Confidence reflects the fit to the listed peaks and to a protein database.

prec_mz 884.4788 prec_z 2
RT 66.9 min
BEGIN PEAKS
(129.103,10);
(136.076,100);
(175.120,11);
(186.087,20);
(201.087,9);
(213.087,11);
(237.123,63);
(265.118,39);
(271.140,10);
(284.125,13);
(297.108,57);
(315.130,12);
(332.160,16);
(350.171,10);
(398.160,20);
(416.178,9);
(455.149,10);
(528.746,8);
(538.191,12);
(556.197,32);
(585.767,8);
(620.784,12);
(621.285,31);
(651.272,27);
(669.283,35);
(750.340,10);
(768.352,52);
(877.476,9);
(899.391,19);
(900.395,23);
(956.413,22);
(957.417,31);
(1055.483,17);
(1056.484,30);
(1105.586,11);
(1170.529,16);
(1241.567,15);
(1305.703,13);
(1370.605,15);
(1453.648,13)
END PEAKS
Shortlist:
1) TTFISIDLSSTDAIRK (prob. 0.90)
Modified residues: none | Theoretical neutral mass: 1766.9414 Da | Explained intensity: 8% | Cleavages seen: 4 of 15 | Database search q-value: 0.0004 | From protein: Short-chain dehydrogenase (Esi_0089_0063, D7G8H3) | Position in protein: 76-91 | Organism: Ectocarpus siliculosus | Measured neutral mass: 1766.943 Da
Marked peaks: y1-H2O at 129.103 | b3-H2O at 332.160 | b3 at 350.171 | y8 at 877.476 | y10 at 1105.586 | y12 at 1305.703

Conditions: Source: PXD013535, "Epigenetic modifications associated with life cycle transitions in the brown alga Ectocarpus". The sample material stems from Ectocarpus siliculosus. Sample details: strain: Ec32; material: histones from isolated nuclei; extract: acid-extracted histones, SDS-PAGE gel band, protease digest. Protease for the digest: trypsin. The instrument was Q Exactive HF-X, and the fragmentation method was HCD.